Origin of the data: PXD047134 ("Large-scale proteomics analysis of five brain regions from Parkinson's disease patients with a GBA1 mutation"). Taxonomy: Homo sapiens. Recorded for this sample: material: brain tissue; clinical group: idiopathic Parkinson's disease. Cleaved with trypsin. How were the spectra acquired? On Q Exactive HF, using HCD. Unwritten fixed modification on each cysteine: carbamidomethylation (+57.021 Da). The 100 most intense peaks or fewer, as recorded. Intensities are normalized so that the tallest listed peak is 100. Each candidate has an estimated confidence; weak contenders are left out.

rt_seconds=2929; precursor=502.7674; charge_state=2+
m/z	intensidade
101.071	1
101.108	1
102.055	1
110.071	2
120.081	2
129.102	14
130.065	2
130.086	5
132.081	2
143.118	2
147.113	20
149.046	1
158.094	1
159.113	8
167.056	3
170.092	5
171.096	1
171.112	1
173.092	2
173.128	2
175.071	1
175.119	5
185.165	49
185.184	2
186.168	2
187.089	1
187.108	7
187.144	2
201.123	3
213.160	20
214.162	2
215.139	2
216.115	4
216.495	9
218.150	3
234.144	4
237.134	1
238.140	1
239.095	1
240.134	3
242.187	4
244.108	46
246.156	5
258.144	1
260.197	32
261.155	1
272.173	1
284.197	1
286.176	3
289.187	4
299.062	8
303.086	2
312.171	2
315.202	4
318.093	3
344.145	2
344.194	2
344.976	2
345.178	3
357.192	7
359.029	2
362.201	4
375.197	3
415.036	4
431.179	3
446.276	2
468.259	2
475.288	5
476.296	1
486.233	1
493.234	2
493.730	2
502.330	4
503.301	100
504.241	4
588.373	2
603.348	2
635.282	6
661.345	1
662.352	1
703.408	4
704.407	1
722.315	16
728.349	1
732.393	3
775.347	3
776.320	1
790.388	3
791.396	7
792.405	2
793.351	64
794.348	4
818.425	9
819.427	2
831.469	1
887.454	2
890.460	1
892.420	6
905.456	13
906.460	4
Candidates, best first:
  VSN(+0.98)DIIQSK	99%
Modified residues: deamidation on N3 | Elemental formula: C42H73N11O17 | Matched intensity: 18% | Organism: Homo sapiens | Residues the ladder does not order: none
Ion assignments: y1 at 147.113; y2 at 234.144; y3 at 362.201; y4 at 475.288; y5 at 588.373; y6 at 703.408; y7 at 818.425; y8 at 905.456; b2 at 187.108; y1-H2O at 129.102; y1-NH3 at 130.086; y3-H2O at 344.194; y3-NH3 at 345.178; y5-NH3²⁺ at 286.176; y8-H2O at 887.454; a2 at 159.113; immonium Q at 101.071; immonium K at 101.108; y4 iso1 at 476.296; y6 iso1 at 704.407; y7 iso1 at 819.427; y8 iso1 at 906.460